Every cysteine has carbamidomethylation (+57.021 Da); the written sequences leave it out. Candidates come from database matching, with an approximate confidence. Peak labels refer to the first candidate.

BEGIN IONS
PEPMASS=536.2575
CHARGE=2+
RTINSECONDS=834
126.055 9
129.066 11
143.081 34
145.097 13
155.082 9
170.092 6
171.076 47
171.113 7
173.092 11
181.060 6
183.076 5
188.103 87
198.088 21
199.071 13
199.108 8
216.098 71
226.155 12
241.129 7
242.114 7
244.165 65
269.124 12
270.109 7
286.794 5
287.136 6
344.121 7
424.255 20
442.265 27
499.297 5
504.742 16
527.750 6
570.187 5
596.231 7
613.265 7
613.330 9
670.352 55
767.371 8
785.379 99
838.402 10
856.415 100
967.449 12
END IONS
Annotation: 244.165 is y2 +PK, 442.265 is y4 +PT, 613.330 is y6 +GN, 670.352 is y7 +G, 785.379 is y8 +D, 856.415 is y9 +A, 216.098 is b2 +NT, 287.136 is b3 +A, 226.155 is y2-H2O, 424.255 is y4-H2O, 767.371 is y8-H2O, 838.402 is y9-H2O, 198.088 is b2-H2O, 199.071 is b2-NH3, 269.124 is b3-H2O, 270.109 is b3-NH3, 188.103 is a2, 145.097 is internal-TA-CO, 155.082 is internal-TA-H2O, 171.113 is internal-PT-CO, 173.092 is internal-TA, 199.108 is internal-PT, 344.121 is internal-DGGN
Interpretation: NTADGGNPTPK
Posterior probability: 99%
Precursor mass error: +1.1 ppm
Share of listed intensity explained: 78%
Protein's organism: Trichoplusia ni

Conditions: Biological source: Trichoplusia ni. The sample: strain: High Five cells; material: purified recombinant human UBR4/KCMF1/CALM1 complex with copurified insect proteins; extract: HisTrap affinity and size-exclusion purification. The sample was digested using trypsin. Mass spectrometer Orbitrap Exploris 480, fragmentation HCD.